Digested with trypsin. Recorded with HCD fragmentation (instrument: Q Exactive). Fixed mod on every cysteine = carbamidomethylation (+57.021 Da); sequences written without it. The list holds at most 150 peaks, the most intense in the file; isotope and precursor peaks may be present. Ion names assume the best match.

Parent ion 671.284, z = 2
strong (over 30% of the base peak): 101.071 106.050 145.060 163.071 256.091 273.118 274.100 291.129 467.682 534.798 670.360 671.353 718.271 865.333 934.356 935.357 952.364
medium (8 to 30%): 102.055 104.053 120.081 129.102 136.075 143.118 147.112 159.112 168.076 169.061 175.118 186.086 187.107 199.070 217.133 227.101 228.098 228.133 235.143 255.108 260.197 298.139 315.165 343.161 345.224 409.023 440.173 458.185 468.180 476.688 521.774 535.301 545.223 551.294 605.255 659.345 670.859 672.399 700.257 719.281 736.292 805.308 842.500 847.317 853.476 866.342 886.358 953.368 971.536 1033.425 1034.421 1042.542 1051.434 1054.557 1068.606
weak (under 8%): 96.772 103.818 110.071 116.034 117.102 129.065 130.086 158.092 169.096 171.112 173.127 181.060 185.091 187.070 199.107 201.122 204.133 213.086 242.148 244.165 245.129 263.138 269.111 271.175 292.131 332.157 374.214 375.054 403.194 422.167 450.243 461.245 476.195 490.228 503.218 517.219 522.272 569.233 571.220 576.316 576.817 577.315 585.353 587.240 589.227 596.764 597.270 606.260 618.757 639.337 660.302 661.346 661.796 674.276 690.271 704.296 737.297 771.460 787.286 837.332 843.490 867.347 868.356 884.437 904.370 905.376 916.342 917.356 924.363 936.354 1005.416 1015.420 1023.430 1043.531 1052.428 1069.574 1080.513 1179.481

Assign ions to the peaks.
106.050 y1 +S
163.071 y2 +G
291.129 y3 +Q
245.129 b2 +FP
332.157 b3 +S
403.194 b4 +A
490.228 b5 +S
605.255 b6 +D
736.292 b7 +M
865.333 b8 +E
952.364 b9 +S
1051.434 b10 +V
1179.481 b11 +Q
145.060 y2-H2O
273.118 y3-H2O
274.100 y3-NH3
587.240 b6-H2O
847.317 b8-H2O
934.356 b9-H2O
1033.425 b10-H2O
217.133 a2
158.092 int QG-CO
159.112 int SV-CO
169.096 int SV-H2O
185.091 int PS
186.086 int QG
187.107 int SV
228.133 int VQ
315.165 int SVQ
343.161 int PSAS
458.185 int PSASD
589.227 int PSASDM
101.071 Q immonium
102.055 E immonium
104.053 M immonium
120.081 F immonium
292.131 y3+i
606.260 b6+i
737.297 b7+i
866.342 b8+i
867.347 b8+2i
868.356 b8+3i
935.357 b9-H2O+i
936.354 b9-H2O+2i
953.368 b9+i
1034.421 b10-H2O+i
1052.428 b10+i

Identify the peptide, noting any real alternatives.
* FPSASDMESVQGS - 99%

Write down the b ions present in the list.
b2, b3, b4, b5, b6, b7, b8, b9, b10 and b11.

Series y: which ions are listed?
y1, y2 and y3.